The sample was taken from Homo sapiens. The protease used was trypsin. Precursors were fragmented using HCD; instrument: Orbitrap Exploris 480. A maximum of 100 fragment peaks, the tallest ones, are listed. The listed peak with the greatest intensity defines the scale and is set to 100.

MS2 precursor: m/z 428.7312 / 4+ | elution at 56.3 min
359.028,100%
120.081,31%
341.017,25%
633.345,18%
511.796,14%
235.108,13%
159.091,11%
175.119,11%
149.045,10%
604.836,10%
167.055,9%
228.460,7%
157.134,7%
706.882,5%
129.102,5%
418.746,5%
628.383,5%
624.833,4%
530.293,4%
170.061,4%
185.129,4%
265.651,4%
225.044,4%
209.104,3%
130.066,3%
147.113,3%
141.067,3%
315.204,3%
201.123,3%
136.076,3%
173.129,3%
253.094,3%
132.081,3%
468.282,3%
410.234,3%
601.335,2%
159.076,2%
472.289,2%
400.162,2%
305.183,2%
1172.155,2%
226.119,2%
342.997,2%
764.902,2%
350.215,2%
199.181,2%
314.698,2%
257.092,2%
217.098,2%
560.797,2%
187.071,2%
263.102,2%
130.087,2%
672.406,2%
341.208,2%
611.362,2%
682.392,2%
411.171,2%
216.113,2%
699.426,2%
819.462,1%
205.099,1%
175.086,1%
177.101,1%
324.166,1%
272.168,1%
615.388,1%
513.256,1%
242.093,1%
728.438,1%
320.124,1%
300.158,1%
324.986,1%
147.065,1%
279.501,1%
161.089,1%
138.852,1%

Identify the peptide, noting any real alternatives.
IADFGWSVHAPSLRR - 0.99

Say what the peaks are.
immonium F = 120.08 | a2 = 157.13 | immonium W = 159.09 | y1 = 175.12 | b2 = 185.13 | y7+++ = 279.50 | b3 = 300.16 | y5++ = 314.70 | int DFG = 320.12 | int SVH = 324.17 | y6-H2O++ = 341.21 | y6++ = 350.22 | y7-NH3++ = 410.23 | y7++ = 418.75 | y8++ = 468.28 | y9++ = 511.80 | y10++ = 604.84 | y5-NH3 = 611.36 | y11-NH3++ = 624.83 | y5 = 628.38 | y11++ = 633.35 | y6 = 699.43 | y12++ = 706.88 | y7-NH3 = 819.46

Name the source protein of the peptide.
Aurora kinase B (AURKB, Q96GD4), residues 216 to 230.